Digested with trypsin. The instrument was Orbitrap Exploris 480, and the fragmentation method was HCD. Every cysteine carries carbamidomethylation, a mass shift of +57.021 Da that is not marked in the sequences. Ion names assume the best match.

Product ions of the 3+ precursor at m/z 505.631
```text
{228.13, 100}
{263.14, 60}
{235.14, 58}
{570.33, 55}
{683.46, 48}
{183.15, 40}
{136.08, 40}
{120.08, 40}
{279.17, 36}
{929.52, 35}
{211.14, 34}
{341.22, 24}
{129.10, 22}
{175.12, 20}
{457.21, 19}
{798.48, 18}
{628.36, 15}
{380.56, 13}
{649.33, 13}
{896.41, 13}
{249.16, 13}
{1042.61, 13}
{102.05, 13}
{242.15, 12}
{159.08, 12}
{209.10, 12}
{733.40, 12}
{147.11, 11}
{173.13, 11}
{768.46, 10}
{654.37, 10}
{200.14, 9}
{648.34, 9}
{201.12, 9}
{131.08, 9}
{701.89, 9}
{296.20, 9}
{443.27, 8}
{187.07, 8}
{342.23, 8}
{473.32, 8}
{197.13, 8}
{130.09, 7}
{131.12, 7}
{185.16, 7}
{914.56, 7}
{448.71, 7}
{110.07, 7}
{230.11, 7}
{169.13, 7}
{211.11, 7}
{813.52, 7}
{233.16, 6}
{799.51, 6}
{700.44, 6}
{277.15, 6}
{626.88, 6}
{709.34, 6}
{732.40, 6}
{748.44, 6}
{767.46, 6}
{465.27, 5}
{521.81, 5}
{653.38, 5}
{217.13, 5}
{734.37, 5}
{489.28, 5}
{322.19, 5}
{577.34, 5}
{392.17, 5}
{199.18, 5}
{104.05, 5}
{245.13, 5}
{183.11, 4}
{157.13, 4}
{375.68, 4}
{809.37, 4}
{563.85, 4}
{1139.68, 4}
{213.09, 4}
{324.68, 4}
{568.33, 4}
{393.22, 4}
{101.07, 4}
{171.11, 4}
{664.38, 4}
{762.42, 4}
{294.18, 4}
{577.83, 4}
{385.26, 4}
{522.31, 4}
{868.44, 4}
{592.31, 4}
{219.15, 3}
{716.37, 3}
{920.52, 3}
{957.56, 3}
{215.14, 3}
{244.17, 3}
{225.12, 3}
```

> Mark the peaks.
y1 (175.12); y4 (473.32); y6 (683.46); y6²⁺ (342.23); y7 (798.48); y8 (929.52); y8²⁺ (465.27); y9 (1042.61); y9²⁺ (521.81); y10²⁺ (570.33); y10³⁺ (380.56); y11²⁺ (626.88); b2 (263.14); y3-NH3 (385.26); b2-H2O (245.13); a2 (235.14); internal PLMD (457.21); imm M (104.05); imm Y (136.08)

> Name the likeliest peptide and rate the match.
VYIPLMDPIAVKR (firm, 99%)